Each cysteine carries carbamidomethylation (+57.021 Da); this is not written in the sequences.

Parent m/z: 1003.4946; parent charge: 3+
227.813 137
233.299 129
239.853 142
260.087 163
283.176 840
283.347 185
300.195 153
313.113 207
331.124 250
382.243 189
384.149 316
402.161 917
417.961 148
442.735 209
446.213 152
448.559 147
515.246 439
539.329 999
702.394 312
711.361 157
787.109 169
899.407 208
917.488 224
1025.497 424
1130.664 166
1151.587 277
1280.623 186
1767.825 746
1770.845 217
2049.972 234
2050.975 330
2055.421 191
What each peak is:
539.329  y5
702.394  y6 +Y
917.488  y8 +SQ
1151.587  y10 +SF
1280.623  y11 +E
1767.825  y15
2049.972  y18 +PGK
1025.497  y18²⁺
260.087  b3 +SGD
331.124  b4 +A
402.161  b5 +A
515.246  b6 +I
313.113  b4-H2O
384.149  b5-H2O
711.361  b8-H2O
283.176  internal-PGK
382.243  internal-VPGK
2050.975  y18 isotope
Potential peptides:
- SGDAAIITMVPGKPMCVESFSQYPPLGR (prob. 0.90)
Mods: only the fixed ones; Formula: C132H210N34O40S3; Calculated mass: 3007.4606 Da; Share of listed intensity explained: 75%; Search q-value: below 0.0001; Source protein: Tr-type G domain-containing protein (LOC127358272, A0A8C4FBU1); Protein positions: 396-423; Species: Dicentrarchus labrax; Neutral mass: 3007.462 Da; Residues whose order the peaks leave open: S1-D3, I7-V10, P11-K13, P14-V17, S19-F20, S21-Q22, P24-R28

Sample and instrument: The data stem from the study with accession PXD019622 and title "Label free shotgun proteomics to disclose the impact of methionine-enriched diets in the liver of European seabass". Sample organism: Dicentrarchus labrax. The sample: material: liver; time: 85 days of feeding. Digest: trypsin. The measurements were made on Q Exactive.